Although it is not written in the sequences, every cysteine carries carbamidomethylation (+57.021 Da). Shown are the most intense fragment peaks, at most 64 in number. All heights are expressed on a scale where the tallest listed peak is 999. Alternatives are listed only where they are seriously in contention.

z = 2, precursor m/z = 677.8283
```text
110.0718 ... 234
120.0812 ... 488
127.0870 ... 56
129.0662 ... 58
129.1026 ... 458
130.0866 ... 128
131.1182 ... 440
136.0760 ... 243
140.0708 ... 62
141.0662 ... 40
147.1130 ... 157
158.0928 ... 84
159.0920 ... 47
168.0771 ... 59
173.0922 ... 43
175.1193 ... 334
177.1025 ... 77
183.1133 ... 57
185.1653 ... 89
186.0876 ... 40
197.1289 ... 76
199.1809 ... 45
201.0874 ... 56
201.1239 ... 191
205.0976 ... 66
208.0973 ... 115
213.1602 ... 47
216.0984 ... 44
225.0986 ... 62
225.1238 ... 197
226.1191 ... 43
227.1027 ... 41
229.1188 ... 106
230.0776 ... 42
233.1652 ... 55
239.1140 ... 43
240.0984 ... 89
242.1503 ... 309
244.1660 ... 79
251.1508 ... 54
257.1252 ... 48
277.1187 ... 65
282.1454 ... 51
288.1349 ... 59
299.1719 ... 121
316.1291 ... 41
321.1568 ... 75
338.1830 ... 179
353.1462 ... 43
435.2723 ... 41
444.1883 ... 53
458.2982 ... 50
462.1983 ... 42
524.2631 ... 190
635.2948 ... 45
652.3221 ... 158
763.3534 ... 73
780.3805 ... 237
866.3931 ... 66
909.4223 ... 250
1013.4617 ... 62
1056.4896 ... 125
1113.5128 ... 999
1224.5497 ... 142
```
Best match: LQGFEQQWYR
Estimated confidence: 90%
Runners-up: nothing close
Modified residues: none; Elemental formula: C63H87N17O17; Calculated mass: 1353.6466 Da; Precursor mass error: -3.3 ppm; Share of listed intensity explained: 57%; Bond coverage: 8 of 9; Species: Mus musculus
What each peak is:
```text
110.0718 ... 234 = unknown
120.0812 ... 488 = imm F
127.0870 ... 56 = unknown
129.0662 ... 58 = unknown
129.1026 ... 458 = unknown
130.0866 ... 128 = unknown
131.1182 ... 440 = unknown
136.0760 ... 243 = imm Y
140.0708 ... 62 = unknown
141.0662 ... 40 = unknown
147.1130 ... 157 = unknown
158.0928 ... 84 = y1-NH3+
159.0920 ... 47 = imm W
168.0771 ... 59 = unknown
173.0922 ... 43 = unknown
175.1193 ... 334 = y1+
177.1025 ... 77 = GF-CO internal
183.1133 ... 57 = unknown
185.1653 ... 89 = unknown
186.0876 ... 40 = QG internal
197.1289 ... 76 = unknown
199.1809 ... 45 = unknown
201.0874 ... 56 = unknown
201.1239 ... 191 = unknown
205.0976 ... 66 = GF internal
208.0973 ... 115 = unknown
213.1602 ... 47 = unknown
216.0984 ... 44 = unknown
225.0986 ... 62 = unknown
225.1238 ... 197 = b2-NH3+
226.1191 ... 43 = unknown
227.1027 ... 41 = unknown
229.1188 ... 106 = unknown
230.0776 ... 42 = unknown
233.1652 ... 55 = unknown
239.1140 ... 43 = unknown
240.0984 ... 89 = unknown
242.1503 ... 309 = b2+
244.1660 ... 79 = unknown
251.1508 ... 54 = unknown
257.1252 ... 48 = QQ internal
277.1187 ... 65 = FE internal
282.1454 ... 51 = b3-NH3+
288.1349 ... 59 = unknown
299.1719 ... 121 = b3+
316.1291 ... 41 = unknown
321.1568 ... 75 = y2-NH3+
338.1830 ... 179 = y2+
353.1462 ... 43 = unknown
435.2723 ... 41 = unknown
444.1883 ... 53 = unknown
458.2982 ... 50 = unknown
462.1983 ... 42 = QGFE internal
524.2631 ... 190 = y3+
635.2948 ... 45 = y4-NH3+
652.3221 ... 158 = y4+
763.3534 ... 73 = y5-NH3+
780.3805 ... 237 = y5+
866.3931 ... 66 = unknown
909.4223 ... 250 = y6+
1013.4617 ... 62 = unknown
1056.4896 ... 125 = y7+
1113.5128 ... 999 = y8+
1224.5497 ... 142 = y9-NH3+
```

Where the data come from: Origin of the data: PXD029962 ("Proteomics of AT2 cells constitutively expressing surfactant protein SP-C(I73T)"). The sample originates from Mus musculus. Recorded for this sample: strain: C57BL/6J; material: isolated lung alveolar type 2 cells; genotype: Sftpc I73T knock-in (I73T/CreERT). Digestion: trypsin. MS2 spectra: HCD, acquired on Q Exactive HF.